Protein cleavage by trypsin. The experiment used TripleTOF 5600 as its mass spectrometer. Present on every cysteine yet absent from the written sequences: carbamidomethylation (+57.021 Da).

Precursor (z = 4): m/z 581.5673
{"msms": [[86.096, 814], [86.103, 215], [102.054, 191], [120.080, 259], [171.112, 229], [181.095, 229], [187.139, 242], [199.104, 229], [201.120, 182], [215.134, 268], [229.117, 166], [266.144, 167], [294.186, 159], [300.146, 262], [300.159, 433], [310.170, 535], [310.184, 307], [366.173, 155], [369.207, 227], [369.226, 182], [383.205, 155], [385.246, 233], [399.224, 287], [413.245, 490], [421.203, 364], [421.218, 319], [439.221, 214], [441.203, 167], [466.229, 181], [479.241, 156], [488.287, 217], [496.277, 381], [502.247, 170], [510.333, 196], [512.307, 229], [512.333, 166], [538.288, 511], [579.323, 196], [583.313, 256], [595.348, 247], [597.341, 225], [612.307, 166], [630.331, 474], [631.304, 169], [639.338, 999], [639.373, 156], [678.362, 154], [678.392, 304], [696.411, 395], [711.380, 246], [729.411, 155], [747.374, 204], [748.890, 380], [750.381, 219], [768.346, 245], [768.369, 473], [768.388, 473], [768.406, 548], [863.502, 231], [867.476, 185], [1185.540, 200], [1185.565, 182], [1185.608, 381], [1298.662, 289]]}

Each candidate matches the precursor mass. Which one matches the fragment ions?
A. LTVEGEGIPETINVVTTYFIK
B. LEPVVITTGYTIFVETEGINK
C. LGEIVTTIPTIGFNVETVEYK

C. Matches (b and y ions) = 0 for A, 0 for B and 11 for C.

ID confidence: 99%
Annotation:
ion	m/z
immonium L/I	86.096
immonium E	102.054
immonium F	120.080
b2	171.112
b3	300.159
a4	385.246
internal-GEIV	399.224
b4	413.245
y3-H2O	421.203
y3	439.221
b5	512.307
y4	538.288
b6-H2O	595.348
y5	639.338
y13 2+	748.890
y6-H2O	750.381
y6	768.369
y10	1185.565
y11	1298.662